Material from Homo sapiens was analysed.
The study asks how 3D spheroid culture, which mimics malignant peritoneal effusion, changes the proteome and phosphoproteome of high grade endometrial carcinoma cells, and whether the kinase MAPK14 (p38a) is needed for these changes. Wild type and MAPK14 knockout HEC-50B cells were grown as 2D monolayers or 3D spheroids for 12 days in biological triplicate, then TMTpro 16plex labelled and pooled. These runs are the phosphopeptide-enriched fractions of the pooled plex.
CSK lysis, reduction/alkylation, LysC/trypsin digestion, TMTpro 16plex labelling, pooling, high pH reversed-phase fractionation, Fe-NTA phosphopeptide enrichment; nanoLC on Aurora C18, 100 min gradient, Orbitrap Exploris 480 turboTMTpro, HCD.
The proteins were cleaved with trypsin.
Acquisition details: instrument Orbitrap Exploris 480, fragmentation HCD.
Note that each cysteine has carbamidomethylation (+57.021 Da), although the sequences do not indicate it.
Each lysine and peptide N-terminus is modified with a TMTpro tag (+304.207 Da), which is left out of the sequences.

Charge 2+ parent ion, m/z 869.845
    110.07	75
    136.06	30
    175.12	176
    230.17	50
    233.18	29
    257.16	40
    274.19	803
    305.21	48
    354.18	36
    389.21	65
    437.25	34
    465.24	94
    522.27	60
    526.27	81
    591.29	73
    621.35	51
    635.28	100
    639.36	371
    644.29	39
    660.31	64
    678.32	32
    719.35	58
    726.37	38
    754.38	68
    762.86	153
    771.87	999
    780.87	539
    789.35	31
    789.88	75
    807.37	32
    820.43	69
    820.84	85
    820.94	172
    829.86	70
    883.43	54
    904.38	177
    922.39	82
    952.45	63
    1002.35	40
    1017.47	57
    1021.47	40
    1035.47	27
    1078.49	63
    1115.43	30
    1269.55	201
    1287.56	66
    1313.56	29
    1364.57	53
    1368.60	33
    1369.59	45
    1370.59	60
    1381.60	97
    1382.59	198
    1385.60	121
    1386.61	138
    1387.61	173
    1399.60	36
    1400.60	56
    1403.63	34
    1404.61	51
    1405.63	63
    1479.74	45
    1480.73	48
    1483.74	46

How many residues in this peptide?
Residues: 11.

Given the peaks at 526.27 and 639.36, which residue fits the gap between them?
The separation is 113.09, consistent with leucine or isoleucine (L/I) at residue mass 113.08.

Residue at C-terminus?
Arginine, R.

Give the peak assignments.
* 110.07 = imm. H
* 175.12 = y1
* 257.16 = y2-NH3
* 274.19 = y2
* 305.21 = whole tag
* 389.21 = y3
* 437.25 = a1
* 465.24 = b1
* 522.27 = b2
* 526.27 = y4
* 591.29 = b3-H3PO4
* 621.35 = y5-H2O
* 639.36 = y5
* 754.38 = y6
* 883.43 = y7
* 952.45 = y8-H3PO4
* 1002.35 = b6-H3PO4
* 1115.43 = b7-H3PO4

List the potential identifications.
- CGS[+79.9663]S[+79.9663]EDLHDVR | almost certain

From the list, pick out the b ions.
b1 and b2.

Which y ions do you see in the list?
y1, y2, y3, y4, y5, y6 and y7.

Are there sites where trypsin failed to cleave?
None.

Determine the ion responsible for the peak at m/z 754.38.
The signal at m/z 754.38 is annotated y6: the last 6 residues (DLHDVR), charge 1+.